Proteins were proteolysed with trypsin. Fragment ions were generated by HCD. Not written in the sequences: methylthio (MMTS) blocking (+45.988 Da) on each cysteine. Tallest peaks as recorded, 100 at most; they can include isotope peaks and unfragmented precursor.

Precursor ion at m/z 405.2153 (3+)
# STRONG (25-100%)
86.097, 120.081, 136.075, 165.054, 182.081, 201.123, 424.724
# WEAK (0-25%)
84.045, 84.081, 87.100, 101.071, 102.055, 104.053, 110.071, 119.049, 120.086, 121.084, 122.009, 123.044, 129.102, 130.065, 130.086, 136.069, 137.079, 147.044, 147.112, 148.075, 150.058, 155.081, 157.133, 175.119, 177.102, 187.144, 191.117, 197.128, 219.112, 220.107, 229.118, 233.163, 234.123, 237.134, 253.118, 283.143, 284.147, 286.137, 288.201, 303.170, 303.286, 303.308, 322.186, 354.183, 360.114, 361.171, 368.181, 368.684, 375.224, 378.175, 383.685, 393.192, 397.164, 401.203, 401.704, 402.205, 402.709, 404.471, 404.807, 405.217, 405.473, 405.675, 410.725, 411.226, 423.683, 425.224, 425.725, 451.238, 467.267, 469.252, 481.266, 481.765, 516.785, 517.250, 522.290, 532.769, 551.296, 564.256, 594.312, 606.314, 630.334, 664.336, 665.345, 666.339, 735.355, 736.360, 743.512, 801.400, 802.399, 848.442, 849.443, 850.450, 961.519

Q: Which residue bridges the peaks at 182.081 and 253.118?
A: The difference is 71.037, which corresponds to alanine (A), residue mass 71.037.

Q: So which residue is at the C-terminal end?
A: Tyrosine, i.e. Y.

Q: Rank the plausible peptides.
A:
1. AFIHHELLAY 0.99

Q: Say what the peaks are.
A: 84.045 imm E-18, 86.097 imm L/I, 87.100 imm L/I M+1, 102.055 imm E, 110.071 imm H, 120.081 imm F, 121.084 imm F M+1, 136.075 imm Y, 137.079 imm Y M+1, 182.081 y1, 191.117 a2, 219.112 b2, 253.118 y2, 368.181 b6^2+, 368.684 b6^2+ M+1, 405.217 prec^3+, 424.724 b7^2+, 425.224 b7^2+ M+1, 425.725 b7^2+ M+2, 451.238 b4-18, 469.252 b4, 481.266 b8^2+, 481.765 b8^2+ M+1, 516.785 b9^2+, 517.250 internal-IHHE, 606.314 b5, 735.355 b6, 736.360 b6 M+1, 848.442 b7, 849.443 b7 M+1, 850.450 b7 M+2, 961.519 b8